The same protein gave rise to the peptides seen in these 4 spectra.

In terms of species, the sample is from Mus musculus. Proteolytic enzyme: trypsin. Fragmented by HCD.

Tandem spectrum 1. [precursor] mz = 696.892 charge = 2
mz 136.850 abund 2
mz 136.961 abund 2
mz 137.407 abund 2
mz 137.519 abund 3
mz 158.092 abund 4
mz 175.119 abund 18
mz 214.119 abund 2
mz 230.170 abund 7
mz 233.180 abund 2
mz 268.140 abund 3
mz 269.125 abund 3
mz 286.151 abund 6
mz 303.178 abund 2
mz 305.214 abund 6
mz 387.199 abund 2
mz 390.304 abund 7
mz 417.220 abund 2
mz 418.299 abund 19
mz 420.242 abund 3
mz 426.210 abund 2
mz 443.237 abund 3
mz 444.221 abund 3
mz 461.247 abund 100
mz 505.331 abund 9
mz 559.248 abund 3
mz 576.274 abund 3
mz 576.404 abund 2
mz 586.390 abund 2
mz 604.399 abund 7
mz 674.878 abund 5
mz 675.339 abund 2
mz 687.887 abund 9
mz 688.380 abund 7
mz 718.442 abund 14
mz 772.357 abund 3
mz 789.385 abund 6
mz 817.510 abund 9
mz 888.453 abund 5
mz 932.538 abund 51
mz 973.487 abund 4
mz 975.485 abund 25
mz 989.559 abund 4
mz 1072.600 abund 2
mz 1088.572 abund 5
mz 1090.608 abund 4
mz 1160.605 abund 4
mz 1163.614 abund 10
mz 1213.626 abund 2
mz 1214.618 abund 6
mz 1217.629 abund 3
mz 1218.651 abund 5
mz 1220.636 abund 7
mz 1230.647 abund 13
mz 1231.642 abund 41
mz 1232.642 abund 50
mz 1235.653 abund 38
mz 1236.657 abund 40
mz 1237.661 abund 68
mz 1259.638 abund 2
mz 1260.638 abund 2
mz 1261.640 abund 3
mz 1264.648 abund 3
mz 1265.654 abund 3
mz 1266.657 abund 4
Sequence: (tmtpro)-LSVNVDGTQR
Confidence in the match: 99%
Matched peaks:
461.247: y4
932.538: b6
975.485: y9
418.299: b1
175.119: y1
718.442: b4
687.887: precursor-H2O++
505.331: b2
817.510: b5
604.399: b3
390.304: a1
688.380: precursor-NH3++
286.151: y2-NH3
789.385: y7
305.214: tag ion
888.453: y8
1090.608: b8
158.092: y1-NH3
989.559: b7
444.221: y4-NH3
772.357: y7-NH3
576.274: y5
443.237: y4-H2O
559.248: y5-NH3
576.404: a3
303.178: y2
675.339: y6
586.390: b3-H2O
1072.600: b8-H2O
214.119: internal VN
387.199: y3-NH3

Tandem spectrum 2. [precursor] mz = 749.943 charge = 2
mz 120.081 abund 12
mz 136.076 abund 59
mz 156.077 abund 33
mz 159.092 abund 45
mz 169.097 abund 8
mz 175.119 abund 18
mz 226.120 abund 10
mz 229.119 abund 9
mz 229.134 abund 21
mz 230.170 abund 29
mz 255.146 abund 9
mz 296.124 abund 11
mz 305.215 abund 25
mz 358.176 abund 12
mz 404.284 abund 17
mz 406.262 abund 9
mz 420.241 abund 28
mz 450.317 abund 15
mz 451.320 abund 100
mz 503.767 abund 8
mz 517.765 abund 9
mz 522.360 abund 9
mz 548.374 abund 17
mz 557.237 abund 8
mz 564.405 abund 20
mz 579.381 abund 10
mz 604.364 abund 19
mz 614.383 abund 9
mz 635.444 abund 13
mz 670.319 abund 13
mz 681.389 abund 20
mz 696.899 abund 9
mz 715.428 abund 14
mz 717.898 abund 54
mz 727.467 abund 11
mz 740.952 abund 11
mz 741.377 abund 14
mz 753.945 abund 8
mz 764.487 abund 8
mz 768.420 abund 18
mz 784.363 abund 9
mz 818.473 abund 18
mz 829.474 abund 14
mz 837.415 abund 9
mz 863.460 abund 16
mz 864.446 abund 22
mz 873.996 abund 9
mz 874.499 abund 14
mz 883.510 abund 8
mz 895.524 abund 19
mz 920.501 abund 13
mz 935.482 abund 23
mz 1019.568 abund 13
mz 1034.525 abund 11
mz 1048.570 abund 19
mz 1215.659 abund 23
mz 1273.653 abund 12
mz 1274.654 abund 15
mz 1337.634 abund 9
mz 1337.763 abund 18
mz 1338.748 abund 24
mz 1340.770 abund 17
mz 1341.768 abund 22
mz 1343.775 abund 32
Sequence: (tmtpro)-DAIMEAIK(tmtpro)
Confidence in the match: 99%
Matched peaks:
451.320: y1
420.241: b1
305.215: tag ion
935.482: b6
864.446: b5
564.405: y2
895.524: y5
604.364: b3
1048.570: b7
635.444: y3
764.487: y4

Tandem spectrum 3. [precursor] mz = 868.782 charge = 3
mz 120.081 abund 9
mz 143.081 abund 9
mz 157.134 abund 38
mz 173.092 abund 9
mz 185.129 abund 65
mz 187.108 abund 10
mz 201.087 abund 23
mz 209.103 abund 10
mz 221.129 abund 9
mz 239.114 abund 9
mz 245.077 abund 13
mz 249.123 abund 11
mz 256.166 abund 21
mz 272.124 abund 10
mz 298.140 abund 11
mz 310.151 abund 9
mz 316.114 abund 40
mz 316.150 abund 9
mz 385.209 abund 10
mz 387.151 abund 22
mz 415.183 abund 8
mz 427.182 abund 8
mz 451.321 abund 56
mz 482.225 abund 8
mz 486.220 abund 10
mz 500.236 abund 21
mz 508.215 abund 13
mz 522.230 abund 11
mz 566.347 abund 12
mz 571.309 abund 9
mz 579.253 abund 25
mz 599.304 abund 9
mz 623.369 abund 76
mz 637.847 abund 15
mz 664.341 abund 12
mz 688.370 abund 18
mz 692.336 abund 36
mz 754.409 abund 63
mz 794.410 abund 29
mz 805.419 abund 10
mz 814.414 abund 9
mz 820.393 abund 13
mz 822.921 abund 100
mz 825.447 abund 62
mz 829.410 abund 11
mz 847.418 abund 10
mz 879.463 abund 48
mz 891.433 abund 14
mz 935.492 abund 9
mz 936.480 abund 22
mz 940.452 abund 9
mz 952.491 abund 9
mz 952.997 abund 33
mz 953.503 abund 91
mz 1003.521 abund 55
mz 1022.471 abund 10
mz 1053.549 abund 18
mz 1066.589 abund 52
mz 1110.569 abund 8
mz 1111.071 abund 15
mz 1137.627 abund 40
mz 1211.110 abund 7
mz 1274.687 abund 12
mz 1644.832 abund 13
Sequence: LAAEDVTFIGPDTHAIQAMGDK(tmtpro)
Confidence in the match: 99%
Matched peaks:
822.921: y13++
953.503: y6
623.369: y3
185.129: b2
754.409: y4
825.447: y5
451.321: y1
1003.521: y16++
1066.589: y7
879.463: y14++
316.114: internal AED
1137.627: y8
157.134: a2
952.997: y15++
794.410: y12++
201.087: internal AE
936.480: y6-NH3
387.151: internal AAED
256.166: b3
500.236: b5
688.370: y10++
1111.071: y18++ isotope
637.847: y9++
245.077: internal ED
1644.832: y13
566.347: y2
1274.687: y9
522.230: internal PDTHA
829.410: b8-H2O
298.140: internal DVT-H2O
249.123: internal TF
272.124: internal AAE
209.103: internal HA
847.418: b8
385.209: b4
316.150: internal DVT
173.092: internal AE-CO
571.309: a6
935.492: y6-H2O
814.414: y13-NH3++
310.151: internal THA
143.081: internal AA
221.129: internal TF-CO
239.114: internal TH
599.304: b6
120.081: imm(F)
482.225: b5-H2O
415.183: internal AEDV
1110.569: y18++

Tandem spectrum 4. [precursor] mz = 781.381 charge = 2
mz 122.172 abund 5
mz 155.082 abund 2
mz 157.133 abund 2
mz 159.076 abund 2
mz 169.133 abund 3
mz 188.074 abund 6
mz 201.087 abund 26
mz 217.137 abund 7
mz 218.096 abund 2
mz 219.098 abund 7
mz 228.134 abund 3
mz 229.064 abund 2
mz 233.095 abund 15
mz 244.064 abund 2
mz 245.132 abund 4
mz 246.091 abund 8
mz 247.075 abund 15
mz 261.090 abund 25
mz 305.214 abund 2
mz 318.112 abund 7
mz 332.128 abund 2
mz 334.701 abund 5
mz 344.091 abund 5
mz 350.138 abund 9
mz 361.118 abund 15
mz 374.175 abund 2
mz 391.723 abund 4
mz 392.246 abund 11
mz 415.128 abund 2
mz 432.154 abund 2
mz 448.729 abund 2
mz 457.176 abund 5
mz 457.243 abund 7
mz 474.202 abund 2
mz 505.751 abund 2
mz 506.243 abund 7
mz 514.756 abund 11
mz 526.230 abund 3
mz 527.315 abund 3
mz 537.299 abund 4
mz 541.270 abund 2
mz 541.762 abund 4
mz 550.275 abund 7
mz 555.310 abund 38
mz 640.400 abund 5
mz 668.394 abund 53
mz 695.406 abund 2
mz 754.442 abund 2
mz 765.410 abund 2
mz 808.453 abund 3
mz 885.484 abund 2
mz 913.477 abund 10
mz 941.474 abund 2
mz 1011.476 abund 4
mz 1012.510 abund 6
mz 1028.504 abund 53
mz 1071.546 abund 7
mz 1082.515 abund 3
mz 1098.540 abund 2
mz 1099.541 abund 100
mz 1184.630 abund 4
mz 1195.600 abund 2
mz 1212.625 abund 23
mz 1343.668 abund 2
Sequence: (tmtpro)-SYLNMDAIMEA
Confidence in the match: 99%
Matched peaks:
1099.541: b7
1028.504: b6
668.394: b3
555.310: b2
201.087: y2-H2O
261.090: internal ME
1212.625: b8
233.095: internal ME-CO
361.118: internal NMD
247.075: internal MD
392.246: b1
913.477: b5
350.138: y3
246.091: internal NM
318.112: internal MDA
219.098: y2
1071.546: a7
217.137: internal IM-CO
640.400: a3
1011.476: b6-NH3
1184.630: a8
537.299: b2-H2O
245.132: internal IM
228.134: internal LN
1082.515: b7-NH3
527.315: a2
332.128: y3-H2O
218.096: internal NM-CO
374.175: internal IME
305.214: tag ion
474.202: internal LNMD
765.410: b4-NH3
1343.668: b9
885.484: a5
432.154: internal NMDA
1195.600: b8-NH3

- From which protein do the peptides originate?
  Propionyl-CoA carboxylase alpha chain, mitochondrial (Pcca, Q91ZA3).

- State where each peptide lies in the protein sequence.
  SYLNMDAIMEA (116-126), DAIMEAIK (121-128), LAAEDVTFIGPDTHAIQAMGDK (152-173), LSVNVDGTQR (599-608).

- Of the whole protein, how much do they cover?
  45 out of 724 residues (6%).